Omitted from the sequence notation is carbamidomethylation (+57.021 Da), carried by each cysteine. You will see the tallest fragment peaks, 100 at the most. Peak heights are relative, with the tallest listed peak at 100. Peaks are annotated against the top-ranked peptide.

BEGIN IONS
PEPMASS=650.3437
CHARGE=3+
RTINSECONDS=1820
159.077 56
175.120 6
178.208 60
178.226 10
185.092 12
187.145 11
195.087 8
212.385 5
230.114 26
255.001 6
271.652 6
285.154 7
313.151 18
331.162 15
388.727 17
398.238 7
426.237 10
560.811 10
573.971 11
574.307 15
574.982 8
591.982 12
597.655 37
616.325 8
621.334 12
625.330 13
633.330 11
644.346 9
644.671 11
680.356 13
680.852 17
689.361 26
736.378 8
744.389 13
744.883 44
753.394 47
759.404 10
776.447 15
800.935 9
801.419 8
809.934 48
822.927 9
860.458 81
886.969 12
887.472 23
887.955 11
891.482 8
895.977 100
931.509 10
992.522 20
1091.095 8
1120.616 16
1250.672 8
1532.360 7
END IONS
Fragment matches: y15++ 895.977; y14++ 860.458; b2+ 159.077; y13++ 809.934; y12++ 753.394; y12-NH3++ 744.883; y15+++ 597.655; b3+ 230.114; y11++ 689.361; y15-H2O++ M+1 887.472; y8+ 992.522; b4-H2O+ 313.151; y6++ 388.727; y11-NH3++ 680.852; y9+ 1120.616; b4+ 331.162; y6+ 776.447; y14+++ M+1 574.307; y10++ 625.330; y12-H2O++ 744.389; y11-H2O++ 680.356; y15-H2O++ 886.969; y16+++ 621.334; y14+++ 573.971; prec-NH3+++ 644.671; y9++ 560.811; b5-H2O+ 426.237; prec-H2O+++ 644.346; y13-H2O++ 800.935; y13-NH3++ 801.419; y7+ 891.482; y10-H2O++ 616.325
Hits:
#1 SAATLQQEKTDTVRCIK: 0.99
Modifications: only the fixed ones; Chemical formula: C80H141N25O29S; Calculated mass: 1948.0048 Da; Precursor error: +2.3 ppm; Explained intensity: 76%; Bond coverage: 11 of 16; Protein: Fibulin-1 (FBLN1, F6PLV7); Organism: Macaca mulatta; Observed mass: 1948.009 Da

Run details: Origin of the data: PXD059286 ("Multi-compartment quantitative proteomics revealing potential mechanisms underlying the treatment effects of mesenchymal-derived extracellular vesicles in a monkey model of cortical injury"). The sample originates from Macaca mulatta. Sample conditions: material: depleted plasma; health: cortical injury of primary motor cortex; time: 14 days after injury (before second infusion). The digest was prepared with trypsin. Precursors were fragmented using HCD; instrument: Orbitrap Fusion Lumos.